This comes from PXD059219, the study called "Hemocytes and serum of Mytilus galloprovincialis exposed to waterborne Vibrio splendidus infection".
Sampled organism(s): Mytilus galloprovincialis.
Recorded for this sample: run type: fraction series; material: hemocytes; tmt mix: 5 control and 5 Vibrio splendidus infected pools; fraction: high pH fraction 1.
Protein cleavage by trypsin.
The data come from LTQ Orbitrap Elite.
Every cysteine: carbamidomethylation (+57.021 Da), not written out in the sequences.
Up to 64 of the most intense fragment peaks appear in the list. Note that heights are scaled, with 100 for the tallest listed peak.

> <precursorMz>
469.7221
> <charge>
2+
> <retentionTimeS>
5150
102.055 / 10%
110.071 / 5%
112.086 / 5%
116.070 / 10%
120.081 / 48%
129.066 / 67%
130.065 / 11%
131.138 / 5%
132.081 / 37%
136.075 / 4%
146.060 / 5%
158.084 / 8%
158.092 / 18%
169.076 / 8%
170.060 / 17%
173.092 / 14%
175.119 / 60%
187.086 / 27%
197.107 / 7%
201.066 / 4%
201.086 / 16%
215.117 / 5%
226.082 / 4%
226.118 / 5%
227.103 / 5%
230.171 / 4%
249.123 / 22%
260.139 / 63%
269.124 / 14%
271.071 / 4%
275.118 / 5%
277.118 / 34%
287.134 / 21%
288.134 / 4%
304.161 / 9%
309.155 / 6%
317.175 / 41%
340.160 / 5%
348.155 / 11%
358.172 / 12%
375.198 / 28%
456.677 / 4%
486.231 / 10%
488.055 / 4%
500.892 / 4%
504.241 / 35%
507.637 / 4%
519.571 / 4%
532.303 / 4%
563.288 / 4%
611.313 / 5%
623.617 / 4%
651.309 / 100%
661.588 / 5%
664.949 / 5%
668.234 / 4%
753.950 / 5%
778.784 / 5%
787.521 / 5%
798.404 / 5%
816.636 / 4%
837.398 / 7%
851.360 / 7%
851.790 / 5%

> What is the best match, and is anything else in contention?
#1 TWFEAER (99%)

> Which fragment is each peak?
| m/z | ion |
|---|---|
| 102.055 | immonium E |
| 112.086 | immonium R-NH3 |
| 120.081 | immonium F |
| 158.092 | y1-NH3 |
| 173.092 | internal EA-CO |
| 175.119 | y1 |
| 201.086 | internal EA |
| 249.123 | internal FE-CO |
| 260.139 | a2 |
| 277.118 | internal FE |
| 287.134 | y2-NH3 |
| 288.134 | b2 |
| 304.161 | y2 |
| 348.155 | internal FEA |
| 358.172 | y3-NH3 |
| 375.198 | y3 |
| 486.231 | y4-H2O |
| 504.241 | y4 |
| 651.309 | y5 |

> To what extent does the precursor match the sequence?
The theoretical value, m/z 469.7220, yields a relative error of +0.3 ppm.